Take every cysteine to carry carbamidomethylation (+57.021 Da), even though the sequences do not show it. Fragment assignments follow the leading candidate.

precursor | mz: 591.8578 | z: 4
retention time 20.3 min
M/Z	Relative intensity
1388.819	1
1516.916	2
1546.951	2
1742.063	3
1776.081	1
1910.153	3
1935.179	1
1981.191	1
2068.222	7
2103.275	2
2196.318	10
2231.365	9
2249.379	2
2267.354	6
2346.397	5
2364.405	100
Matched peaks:
y13	1388.82
y14	1516.92
y16	1742.06
y18	1910.15
y19	1981.19
y20	2068.22
y21	2196.32
y22	2267.35
b16	1546.95
b18	1776.08
b21	2103.28
b22	2231.37
parent	2364.41
Best candidate: PAKSAPAPKKGSKKAVTKAQKKD (99%)
Monoisotopic mass: 2363.4013 Da
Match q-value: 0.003
Residues whose order the peaks leave open: P6-A7, P8-K9, G11-V16, T17-K18, A19-K21

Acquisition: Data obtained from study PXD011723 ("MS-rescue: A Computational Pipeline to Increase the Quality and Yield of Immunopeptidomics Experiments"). Sample origin: Homo sapiens. Detergent lysis, W6/32 anti-HLA class I immunoprecipitation, acid elution, reversed-phase prefractionation pooled into two fractions (odd/even), nano-UPLC-MS/MS on Orbitrap Fusion Lumos, unspecific cleavage, label-free. Sample details: strain: Jurkat; material: cells; health: T-cell acute lymphoblastic leukemia; treatment: lysis with sodium deoxycholate; dose: 0.25% (w/v); extract: HLA class I immunoprecipitation (W6/32); fraction: pooled odd fractions. Sample preparation did not include digestion with a protease. Note that the instrument was Orbitrap Fusion Lumos.